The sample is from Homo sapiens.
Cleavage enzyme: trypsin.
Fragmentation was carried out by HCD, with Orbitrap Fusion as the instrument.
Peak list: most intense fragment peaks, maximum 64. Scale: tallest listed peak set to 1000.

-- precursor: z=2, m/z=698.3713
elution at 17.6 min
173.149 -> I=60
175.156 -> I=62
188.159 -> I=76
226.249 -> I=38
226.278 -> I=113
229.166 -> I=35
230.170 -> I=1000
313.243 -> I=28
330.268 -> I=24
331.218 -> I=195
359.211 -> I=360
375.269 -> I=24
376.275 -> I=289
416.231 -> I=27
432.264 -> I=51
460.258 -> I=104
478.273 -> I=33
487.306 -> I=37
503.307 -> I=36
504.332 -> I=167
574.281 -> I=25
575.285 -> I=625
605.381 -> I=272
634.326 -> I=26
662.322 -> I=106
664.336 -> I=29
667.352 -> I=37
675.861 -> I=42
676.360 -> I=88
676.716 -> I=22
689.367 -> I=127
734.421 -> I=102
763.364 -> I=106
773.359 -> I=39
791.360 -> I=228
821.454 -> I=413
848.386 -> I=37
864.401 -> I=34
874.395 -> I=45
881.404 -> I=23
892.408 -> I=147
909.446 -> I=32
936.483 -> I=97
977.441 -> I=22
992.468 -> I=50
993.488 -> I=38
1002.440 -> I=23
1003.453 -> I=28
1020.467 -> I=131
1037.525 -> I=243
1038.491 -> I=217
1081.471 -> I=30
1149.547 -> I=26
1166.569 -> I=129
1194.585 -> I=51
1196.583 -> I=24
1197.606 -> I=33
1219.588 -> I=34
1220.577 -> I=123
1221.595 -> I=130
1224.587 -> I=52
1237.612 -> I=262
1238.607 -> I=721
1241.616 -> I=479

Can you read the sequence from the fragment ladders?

The precursor ion at m/z 698.3713 carries charge 2+, so its neutral mass is 1394.728 Da.

From the C-terminus, the y series, with water plus one proton (19.018) as its origin:
y1 376.275: +357.257 = K(+229.16)
y2 504.332: +128.057 = Q
y3 605.381: +101.049 = T
y4 734.421: +129.040 = E
y5 821.454: +87.033 = S
y6 936.483: +115.029 = D
y7 1037.525: +101.042 = T
Delta mass, final y ion to intact peptide (MH+): 358.21 = E with the terminal +229.16

Reading from the N-terminal end, the b series starts at a proton (1.007):
b1 359.211: +358.204 = E with the terminal +229.16
b2 460.258: +101.047 = T
b3 575.285: +115.027 = D
b4 662.322: +87.037 = S
b5 791.360: +129.038 = E
b6 892.408: +101.048 = T
b7 1020.467: +128.059 = Q
End of the b ladder to MH+ - H2O: 357.26 = K(+229.16)

Matched peptide: [TMT6plex]-ETDSETQK[TMT6plex]. Calculated mass: 1394.729 Da.

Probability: 0.99
Labelled peaks: tag ion at 230.170, a1 at 331.218, b1 at 359.211, y1 at 376.275, a2 at 432.264, b2 at 460.258, y2-NH3 at 487.306, y2 at 504.332, b3 at 575.285, y3 at 605.381, a4 at 634.326, b4 at 662.322, precursor-H2O 2+ at 689.367, y4 at 734.421, a5 at 763.364, b5-H2O at 773.359, b5 at 791.360, y5 at 821.454, b6-H2O at 874.395, b6 at 892.408, y6 at 936.483, a7 at 992.468, b7 at 1020.467, y7 at 1037.525